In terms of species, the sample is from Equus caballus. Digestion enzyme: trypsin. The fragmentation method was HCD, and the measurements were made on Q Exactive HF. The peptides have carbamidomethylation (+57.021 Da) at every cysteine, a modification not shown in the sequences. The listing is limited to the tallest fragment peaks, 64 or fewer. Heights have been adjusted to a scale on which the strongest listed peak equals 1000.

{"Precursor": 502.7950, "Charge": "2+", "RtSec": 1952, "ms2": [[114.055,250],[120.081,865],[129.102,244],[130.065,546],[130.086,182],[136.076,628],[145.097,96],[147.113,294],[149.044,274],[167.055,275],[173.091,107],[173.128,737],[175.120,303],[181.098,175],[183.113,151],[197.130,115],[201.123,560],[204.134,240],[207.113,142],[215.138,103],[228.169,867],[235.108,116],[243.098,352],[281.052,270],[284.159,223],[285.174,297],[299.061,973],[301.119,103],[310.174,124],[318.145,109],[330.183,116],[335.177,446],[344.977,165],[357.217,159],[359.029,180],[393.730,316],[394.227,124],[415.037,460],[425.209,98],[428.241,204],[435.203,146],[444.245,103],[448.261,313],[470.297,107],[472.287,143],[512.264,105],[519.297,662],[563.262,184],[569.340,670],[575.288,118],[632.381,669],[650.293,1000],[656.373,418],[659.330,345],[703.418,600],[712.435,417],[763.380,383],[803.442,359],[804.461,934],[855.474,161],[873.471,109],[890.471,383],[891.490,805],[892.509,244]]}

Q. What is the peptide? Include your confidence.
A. LSTAIALMGK - confident

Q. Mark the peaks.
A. 129.10 y1-H2O, 130.09 y1-NH3, 147.11 y1, 173.13 a2, 183.11 b2-H2O, 201.12 b2, 204.13 y2, 284.16 b3-H2O, 318.15 y3-NH3, 335.18 y3, 393.73 y8-H2O 2+, 394.23 y8-NH3 2+, 448.26 y4, 519.30 y5, 632.38 y6, 703.42 y7, 804.46 y8, 891.49 y9

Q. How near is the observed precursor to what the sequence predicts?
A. The calculated m/z is 502.7941, so the error is +1.8 ppm.

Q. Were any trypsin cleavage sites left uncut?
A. Zero.

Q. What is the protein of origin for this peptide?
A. ATP binding cassette subfamily A member 14 (ABCA14, F6UX18), residues 1460 to 1469.